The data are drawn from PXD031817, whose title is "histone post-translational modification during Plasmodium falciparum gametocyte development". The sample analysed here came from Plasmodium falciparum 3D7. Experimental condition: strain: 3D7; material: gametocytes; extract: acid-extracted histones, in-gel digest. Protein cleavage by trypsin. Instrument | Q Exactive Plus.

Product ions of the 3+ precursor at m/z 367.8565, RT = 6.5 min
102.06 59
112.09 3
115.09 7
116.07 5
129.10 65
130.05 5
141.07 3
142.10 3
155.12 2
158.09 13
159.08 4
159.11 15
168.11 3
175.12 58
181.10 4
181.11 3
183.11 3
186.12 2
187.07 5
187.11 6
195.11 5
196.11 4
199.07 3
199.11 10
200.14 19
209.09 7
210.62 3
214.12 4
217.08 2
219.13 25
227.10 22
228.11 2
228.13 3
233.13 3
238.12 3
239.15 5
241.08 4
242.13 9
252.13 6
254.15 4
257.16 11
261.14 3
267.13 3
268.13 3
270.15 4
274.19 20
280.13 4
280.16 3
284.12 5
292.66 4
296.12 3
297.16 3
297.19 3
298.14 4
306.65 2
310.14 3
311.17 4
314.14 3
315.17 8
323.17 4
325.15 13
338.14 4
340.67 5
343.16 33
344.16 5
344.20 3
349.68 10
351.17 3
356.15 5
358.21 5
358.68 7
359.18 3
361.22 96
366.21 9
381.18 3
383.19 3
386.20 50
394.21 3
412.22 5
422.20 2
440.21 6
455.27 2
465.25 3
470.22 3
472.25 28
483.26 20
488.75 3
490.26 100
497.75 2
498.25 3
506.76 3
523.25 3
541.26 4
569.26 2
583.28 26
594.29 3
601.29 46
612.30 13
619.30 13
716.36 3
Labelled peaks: 175.12 (y1 +R); 274.19 (y2 +V); 361.22 (y3 +S); 181.11 (y3++); 490.26 (y4 +E); 619.30 (y5 +E); 716.36 (y6 +P); 358.68 (y6++); 200.14 (b2 +AK); 257.16 (b3 +G); 386.20 (b4 +E); 483.26 (b5 +P); 242.13 (b5++); 612.30 (b6 +E); 306.65 (b6++); 158.09 (y1-NH3); 344.20 (y3-NH3); 472.25 (y4-H2O); 601.29 (y5-H2O); 349.68 (y6-H2O++); 506.76 (y9-H2O++); 183.11 (b2-NH3); 239.15 (b3-H2O); 465.25 (b5-H2O); 233.13 (b5-H2O++); 594.29 (b6-H2O); 298.14 (b6-NH3++); 358.21 (a4); 159.08 (int. GE-CO); 159.11 (int. SV-CO); 186.12 (int. KG); 187.07 (int. GE); 187.11 (int. SV); 199.07 (int. ES-H2O); 199.11 (int. EP-CO); 209.09 (int. EP-H2O); 217.08 (int. ES); 227.10 (int. EP); 284.12 (int. GEP); 297.16 (int. KGE-H2O); 315.17 (int. KGE); 338.14 (int. EPE-H2O); 356.15 (int. EPE); 412.22 (int. KGEP); 102.06 (E immonium); 112.09 (R-NH3 immonium)
Likeliest peptide: AKGEPEESVR (prob. 0.99)
PTMs: none; Formula: C45H76N14O18; Bond coverage: 8 of 9; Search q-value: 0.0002; Source protein: PhIL1 interacting protein PIP2 (PF3D7_1431100, Q8ILF4); Protein positions: 251-260; Protein's organism: Plasmodium falciparum; Neutral mass: 1100.548 Da